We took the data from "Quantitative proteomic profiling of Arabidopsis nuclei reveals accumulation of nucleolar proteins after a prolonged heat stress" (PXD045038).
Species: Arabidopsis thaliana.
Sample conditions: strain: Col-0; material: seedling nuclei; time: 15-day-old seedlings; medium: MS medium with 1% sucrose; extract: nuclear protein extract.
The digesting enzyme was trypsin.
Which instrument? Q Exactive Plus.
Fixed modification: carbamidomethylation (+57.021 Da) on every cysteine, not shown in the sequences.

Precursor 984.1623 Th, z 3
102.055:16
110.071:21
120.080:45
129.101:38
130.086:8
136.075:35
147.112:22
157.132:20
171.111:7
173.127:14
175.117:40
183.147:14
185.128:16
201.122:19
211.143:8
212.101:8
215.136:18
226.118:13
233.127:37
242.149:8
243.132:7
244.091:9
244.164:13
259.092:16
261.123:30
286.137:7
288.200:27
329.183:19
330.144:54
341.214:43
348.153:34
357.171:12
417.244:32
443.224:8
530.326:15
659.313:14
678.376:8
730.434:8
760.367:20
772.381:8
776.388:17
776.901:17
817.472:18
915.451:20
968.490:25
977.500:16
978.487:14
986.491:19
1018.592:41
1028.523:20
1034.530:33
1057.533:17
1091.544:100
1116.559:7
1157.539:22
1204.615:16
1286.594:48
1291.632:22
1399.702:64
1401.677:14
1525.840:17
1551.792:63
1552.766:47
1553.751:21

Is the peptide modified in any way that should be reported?
Negative.

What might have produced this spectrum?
{"KLDVETNDIEEIPYSIGGCSSLIELR": "99%"}

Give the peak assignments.
y1 +R: 175.12
y2 +L: 288.20
y3 +E: 417.24
y4 +I: 530.33
y6 +SL: 730.43
y7 +S: 817.47
y8 +C: 977.50
y9 +G: 1034.53
y10 +G: 1091.54
y11 +I: 1204.62
y12 +S: 1291.63
y14 +PY: 1551.79
y14²⁺: 776.39
b8: 915.45
b9 +I: 1028.52
b10 +E: 1157.54
b11 +E: 1286.59
b12 +I: 1399.70
prec-NH3³⁺: 978.49
int PYS-H2O: 330.14
int PYS: 348.15
imm(E): 102.06
imm(Y): 136.08

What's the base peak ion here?
mz=1091.544; ion=y10; description=the last 10 residues (GGCSSLIELR), charge 1+

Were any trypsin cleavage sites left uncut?
Yes, 1; the enzyme did not cut after K1.

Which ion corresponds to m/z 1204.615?
The identity of the m/z 1204.615 peak is y11: the last 11 residues (IGGCSSLIELR), charge 1+.

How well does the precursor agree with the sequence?
Error in ppm: +0.3 (calculated m/z 984.1620).